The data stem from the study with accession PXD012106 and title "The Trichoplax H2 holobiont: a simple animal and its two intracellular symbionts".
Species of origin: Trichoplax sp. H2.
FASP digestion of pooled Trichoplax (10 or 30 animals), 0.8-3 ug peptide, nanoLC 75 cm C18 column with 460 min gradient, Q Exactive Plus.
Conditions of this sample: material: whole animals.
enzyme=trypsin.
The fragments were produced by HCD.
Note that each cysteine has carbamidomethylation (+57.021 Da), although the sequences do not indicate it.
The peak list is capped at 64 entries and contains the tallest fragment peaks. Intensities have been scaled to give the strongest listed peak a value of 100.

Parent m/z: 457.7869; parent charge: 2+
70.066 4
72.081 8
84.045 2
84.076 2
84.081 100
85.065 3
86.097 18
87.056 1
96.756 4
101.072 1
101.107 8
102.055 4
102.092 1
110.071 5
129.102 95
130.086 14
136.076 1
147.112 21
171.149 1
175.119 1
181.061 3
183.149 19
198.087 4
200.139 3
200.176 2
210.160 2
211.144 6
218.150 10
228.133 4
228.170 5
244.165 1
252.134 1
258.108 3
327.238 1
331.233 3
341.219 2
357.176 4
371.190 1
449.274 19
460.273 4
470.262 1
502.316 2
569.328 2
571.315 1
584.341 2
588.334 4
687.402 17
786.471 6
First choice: KVVQEIAK - 99%
Modified residues: none
Elemental formula: C41H75N11O12
Theoretical neutral mass: 913.5597 Da
Intensity explained: 85%
Bond coverage: 7 of 7
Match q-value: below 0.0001
Measured neutral mass: 913.559 Da
Fragment ions:
imm. V	72.081
imm. E-H2O	84.045
imm. K-NH3	84.081
imm. L/I	86.097
imm. Q	101.072
a(1)	101.107
imm. E	102.055
y(1)-H2O	129.102
y(1)-NH3	130.086
y(1)	147.112
y(2)-H2O	200.139
a(2)	200.176
b(2)-H2O	210.160
b(2)-NH3	211.144
y(2)	218.150
b(2)	228.170
b(3)	327.238
y(3)	331.233
VQE internal	357.176
QEI internal	371.190
precursor-NH3++	449.274
y(4)	460.273
VQEI internal	470.262
b(5)	584.341
y(5)	588.334
y(6)	687.402
y(7)	786.471